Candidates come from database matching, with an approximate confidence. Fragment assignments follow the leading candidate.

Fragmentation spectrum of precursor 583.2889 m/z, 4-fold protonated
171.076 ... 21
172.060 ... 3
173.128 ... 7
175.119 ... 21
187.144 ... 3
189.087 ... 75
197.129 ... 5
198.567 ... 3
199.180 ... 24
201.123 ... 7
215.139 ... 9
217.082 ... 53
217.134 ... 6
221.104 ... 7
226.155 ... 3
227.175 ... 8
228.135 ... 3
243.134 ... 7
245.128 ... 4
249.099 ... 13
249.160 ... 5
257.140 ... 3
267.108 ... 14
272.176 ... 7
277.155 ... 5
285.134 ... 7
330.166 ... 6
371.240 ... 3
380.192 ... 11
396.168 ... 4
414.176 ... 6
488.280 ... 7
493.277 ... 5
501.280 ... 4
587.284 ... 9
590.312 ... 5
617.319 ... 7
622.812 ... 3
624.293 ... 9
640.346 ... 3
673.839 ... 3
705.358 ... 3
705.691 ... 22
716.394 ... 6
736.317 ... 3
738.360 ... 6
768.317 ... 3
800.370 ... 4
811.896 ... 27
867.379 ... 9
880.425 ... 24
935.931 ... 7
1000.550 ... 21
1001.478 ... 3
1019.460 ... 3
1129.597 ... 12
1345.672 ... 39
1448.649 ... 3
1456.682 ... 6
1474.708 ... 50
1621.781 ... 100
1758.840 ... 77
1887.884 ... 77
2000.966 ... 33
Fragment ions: 175.119 (y1), 189.087 (a2), 199.180 (int II-CO), 215.139 (int EI-CO), 217.082 (b2), 227.175 (int II), 243.134 (int EI), 249.099 (int EH-H2O), 257.140 (int HF-CO), 267.108 (int EH), 285.134 (int HF), 330.166 (b3), 380.192 (int IEH), 396.168 (int EHF-H2O), 414.176 (int EHF), 488.280 (y4), 493.277 (int IIEH), 617.319 (y5), 705.358 (y17^3+), 716.394 (y6), 935.931 (y15-NH3^2+), 1000.550 (y8), 1129.597 (y9), 1345.672 (y11), 1474.708 (y12), 1621.781 (y13), 1758.840 (y14), 1887.884 (y15), 2000.966 (y16)
Top candidate: SEIIEHFESEEQRVEALER, probability 99%
Calculated mass: 2329.1186 Da | Mass error: +3.4 ppm | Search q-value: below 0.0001 | Observed mass: 2329.126 Da | Order not shown by the fragments: S1-E2, S9-E10, Q12-R13, A16-E18

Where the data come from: Sample species: Sordaria macrospora. Experimental condition: strain: R19027 (wild type); genotype: wild type; genome: PRJNA391581; material: mycelium; time: 7 days; medium: BMM liquid medium; method: trypsin digestion, pH 8. Protease for the digest: trypsin.